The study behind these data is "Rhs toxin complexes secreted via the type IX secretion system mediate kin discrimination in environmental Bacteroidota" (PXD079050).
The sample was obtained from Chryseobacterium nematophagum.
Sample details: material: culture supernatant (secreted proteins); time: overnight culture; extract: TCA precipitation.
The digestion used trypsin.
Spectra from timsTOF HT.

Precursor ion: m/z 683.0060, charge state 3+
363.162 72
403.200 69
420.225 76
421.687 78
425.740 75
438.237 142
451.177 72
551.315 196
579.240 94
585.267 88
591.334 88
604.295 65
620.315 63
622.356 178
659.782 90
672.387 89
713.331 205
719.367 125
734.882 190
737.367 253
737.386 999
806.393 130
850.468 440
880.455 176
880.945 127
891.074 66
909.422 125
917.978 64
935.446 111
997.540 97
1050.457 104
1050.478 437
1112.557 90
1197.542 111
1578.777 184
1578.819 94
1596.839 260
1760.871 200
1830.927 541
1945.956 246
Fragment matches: 737.386 y6, 1830.927 y15, 850.468 y7, 1050.478 b9, 1596.839 y13, 1945.956 y16, 713.331 b12(2+), 551.315 y4, 734.882 y12(2+), 622.356 y5, 880.455 y14(2+), 438.237 y3, 806.393 b7, 719.367 y6-H2O, 935.446 b8, 1197.542 b10, 997.540 y8, 579.240 b5, 1578.819 y13-H2O, 1112.557 y9, 420.225 y3-H2O, 425.740 y7(2+), 451.177 b4
Hits:
#1 TDAYQKVEDFIDALYQK (confidence 0.99)
Modified residues: none
Calculated monoisotopic mass: 2045.9946 Da
Cleavages seen: 13 of 16
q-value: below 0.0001
Source protein: ROK family protein (D1632_01610, A0A3M7LF31)
Protein positions: 40-56
Neutral mass: 2045.996 Da
Residues the ladder does not order: K6-V7, Y15-K17